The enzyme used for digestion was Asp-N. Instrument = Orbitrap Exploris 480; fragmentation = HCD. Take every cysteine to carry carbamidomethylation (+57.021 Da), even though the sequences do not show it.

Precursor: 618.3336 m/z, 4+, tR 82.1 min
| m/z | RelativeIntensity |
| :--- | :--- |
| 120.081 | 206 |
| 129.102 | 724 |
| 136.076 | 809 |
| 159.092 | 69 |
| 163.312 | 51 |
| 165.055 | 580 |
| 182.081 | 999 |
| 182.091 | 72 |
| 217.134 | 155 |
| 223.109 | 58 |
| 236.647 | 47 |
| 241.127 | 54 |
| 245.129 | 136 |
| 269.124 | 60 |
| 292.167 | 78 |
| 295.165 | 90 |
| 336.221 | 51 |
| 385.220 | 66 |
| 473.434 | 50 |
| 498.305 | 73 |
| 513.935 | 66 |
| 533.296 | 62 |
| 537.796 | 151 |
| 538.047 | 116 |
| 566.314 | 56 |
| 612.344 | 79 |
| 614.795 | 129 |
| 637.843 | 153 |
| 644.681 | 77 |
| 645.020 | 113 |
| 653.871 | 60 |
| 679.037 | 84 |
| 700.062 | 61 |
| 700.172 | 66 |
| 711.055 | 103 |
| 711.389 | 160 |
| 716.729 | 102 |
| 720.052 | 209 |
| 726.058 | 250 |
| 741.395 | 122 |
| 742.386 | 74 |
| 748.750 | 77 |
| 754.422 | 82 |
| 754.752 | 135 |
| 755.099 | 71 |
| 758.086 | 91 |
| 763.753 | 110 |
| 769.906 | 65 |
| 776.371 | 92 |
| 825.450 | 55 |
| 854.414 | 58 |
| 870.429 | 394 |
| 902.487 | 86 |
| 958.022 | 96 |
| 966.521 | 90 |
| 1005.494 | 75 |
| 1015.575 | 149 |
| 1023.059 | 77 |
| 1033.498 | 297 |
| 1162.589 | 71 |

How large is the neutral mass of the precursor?
Neutral mass = 4 × (m/z − 1.00728) = 2469.305 Da.

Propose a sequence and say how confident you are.
ERVINEEYKIWKKNTPFLY
Chance of being right: 99%

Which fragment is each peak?
y1 at 182.081, imm(Y) at 136.076, b7 at 870.429, b8 at 1033.498, b17+++ at 726.058, imm(F) at 120.081, int. PF-CO at 217.134, b10++ at 637.843, int. PF at 245.129, b6 at 741.395, b15+++ isotope at 645.020, b18+++ at 763.753, b15++ at 966.521, y2 at 295.165, b5 at 612.344, int. YK at 292.167, b15+++ at 644.681, a8 at 1005.494, b4 at 498.305, imm(W) at 159.092, b3 at 385.220, b2-NH3 at 269.124

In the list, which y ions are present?
y1 and y2.

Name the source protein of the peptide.
Probable histone-binding protein Caf1 (LOC113509042, A0A7E5X604), residues 16 to 34.

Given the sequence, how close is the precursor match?
The computed m/z is 618.3337; the error is therefore -0.1 ppm.